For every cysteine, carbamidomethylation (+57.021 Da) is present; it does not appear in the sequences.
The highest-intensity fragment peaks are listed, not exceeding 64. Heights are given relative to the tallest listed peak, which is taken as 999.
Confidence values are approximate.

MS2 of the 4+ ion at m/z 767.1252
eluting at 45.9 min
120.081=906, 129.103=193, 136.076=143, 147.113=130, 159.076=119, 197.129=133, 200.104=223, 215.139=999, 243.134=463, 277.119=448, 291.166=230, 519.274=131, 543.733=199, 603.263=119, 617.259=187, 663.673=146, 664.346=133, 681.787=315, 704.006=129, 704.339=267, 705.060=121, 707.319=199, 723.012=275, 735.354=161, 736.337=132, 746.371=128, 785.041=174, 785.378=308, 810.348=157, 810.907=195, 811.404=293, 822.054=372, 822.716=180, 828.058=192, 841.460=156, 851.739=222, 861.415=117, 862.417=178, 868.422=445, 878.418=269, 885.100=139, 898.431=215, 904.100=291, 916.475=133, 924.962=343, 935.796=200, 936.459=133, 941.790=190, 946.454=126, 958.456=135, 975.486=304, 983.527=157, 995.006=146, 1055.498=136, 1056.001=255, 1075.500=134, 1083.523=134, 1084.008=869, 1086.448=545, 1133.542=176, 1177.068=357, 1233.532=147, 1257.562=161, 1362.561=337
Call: EILGTAQSVGCTIDGRPPHDVIDDIN[+0.9840]SGK - highly likely, 95%
Modifications: deamidation on N26; Chemical formula: C128H209N37O48S; Precursor mass error: -1.8 ppm; Share of listed intensity explained: 52%; Cleavages seen: 17 of 28; Order not shown by the fragments: E1-I2, T5-Q7, G15-R16, P17-V21, I22-D23, I25-N26, S27-G28
Assignments: 129.103 (y1-18) | 147.113 (y1) | 159.076 (GT internal) | 200.104 (AQ internal) | 215.139 (a2) | 243.134 (b2) | 291.166 (y3) | 519.274 (y5) | 704.006 (y19^3) | 704.339 (y13^2) | 723.012 (y20^3) | 735.354 (b21^3) | 785.041 (y22^3) | 785.378 (y22^3+i) | 810.907 (y15^2) | 811.404 (b23^3) | 862.417 (y8) | 868.422 (y16^2) | 885.100 (y25^3) | 904.100 (y26^3) | 924.962 (y17^2) | 941.790 (y27^3) | 975.486 (y18^2) | 1055.498 (y19^2) | 1056.001 (y19^2+i) | 1075.500 (y20-17^2) | 1084.008 (y20^2) | 1133.542 (y21^2) | 1177.068 (y22^2)

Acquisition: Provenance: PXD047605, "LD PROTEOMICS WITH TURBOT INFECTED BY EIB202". Origin (species): Scophthalmus maximus. Sample details: material: liver lipid droplets; time: 48 hours post-injection; treatment: PBS injection (control). Digestion: trypsin. Peptides were fragmented with HCD and the spectra were recorded on Q Exactive HF.